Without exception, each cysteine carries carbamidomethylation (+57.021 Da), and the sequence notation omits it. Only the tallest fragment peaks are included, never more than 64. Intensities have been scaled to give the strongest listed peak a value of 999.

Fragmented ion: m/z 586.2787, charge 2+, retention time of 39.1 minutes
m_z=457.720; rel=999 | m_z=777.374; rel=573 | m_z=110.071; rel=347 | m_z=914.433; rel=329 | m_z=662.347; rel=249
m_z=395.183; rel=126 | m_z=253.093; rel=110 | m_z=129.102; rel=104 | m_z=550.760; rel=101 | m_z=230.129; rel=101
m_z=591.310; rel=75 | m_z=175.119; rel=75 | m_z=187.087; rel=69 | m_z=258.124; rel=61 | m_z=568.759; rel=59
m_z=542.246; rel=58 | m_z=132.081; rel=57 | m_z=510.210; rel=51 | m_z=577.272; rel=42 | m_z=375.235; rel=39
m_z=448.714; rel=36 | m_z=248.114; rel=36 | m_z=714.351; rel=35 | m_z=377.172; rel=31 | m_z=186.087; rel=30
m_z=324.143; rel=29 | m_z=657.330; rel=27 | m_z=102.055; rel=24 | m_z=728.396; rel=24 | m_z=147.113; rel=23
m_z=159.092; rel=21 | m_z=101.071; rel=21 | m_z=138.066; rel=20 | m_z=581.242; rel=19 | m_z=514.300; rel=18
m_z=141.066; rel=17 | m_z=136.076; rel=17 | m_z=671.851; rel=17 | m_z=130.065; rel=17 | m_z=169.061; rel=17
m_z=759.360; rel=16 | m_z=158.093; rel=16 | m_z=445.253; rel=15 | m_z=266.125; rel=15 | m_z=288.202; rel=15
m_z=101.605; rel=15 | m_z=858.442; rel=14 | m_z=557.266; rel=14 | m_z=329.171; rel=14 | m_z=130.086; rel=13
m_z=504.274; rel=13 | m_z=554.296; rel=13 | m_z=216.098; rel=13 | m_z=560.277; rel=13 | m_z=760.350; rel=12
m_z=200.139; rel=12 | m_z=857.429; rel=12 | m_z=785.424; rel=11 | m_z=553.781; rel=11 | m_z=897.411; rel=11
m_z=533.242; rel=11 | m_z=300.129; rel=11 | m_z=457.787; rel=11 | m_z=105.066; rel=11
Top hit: AWHDASESIR
Confidence: near certain
Chemical formula: C50H74N16O17 | Error: +0.9 ppm | Matched intensity: 81% | Cleavages seen: 9 of 9 | Observed mass: 1170.543 Da | Order taken from the database: none
Peak annotations: y8++ = 457.720, y7 = 777.374, immonium H = 110.071, y8 = 914.433, y6 = 662.347, b3 = 395.183, int(HD) = 253.093, y9++ = 550.760, a2 = 230.129, y5 = 591.310, y1 = 175.119, b2 = 258.124, y9-NH3++ = 542.246, b4 = 510.210, p-H2O++ = 577.272, y3 = 375.235, y8-H2O++ = 448.714, b3-H2O = 377.172, int(WH) = 324.143, immonium E = 102.055, immonium W = 159.092, b5 = 581.242, y7-H2O = 759.360, y1-NH3 = 158.093, y2 = 288.202, y4 = 504.274, y7-NH3 = 760.350, y8-NH3 = 897.411

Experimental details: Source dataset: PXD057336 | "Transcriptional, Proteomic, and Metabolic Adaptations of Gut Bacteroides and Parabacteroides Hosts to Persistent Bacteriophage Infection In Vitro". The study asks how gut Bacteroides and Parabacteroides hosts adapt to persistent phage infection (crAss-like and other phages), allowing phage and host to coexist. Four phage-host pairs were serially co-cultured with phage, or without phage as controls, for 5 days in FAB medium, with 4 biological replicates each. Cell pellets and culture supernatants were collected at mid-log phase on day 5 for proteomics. The enzyme used for digestion was trypsin. Peptides were fragmented with HCD and the spectra were recorded on Orbitrap Exploris 480.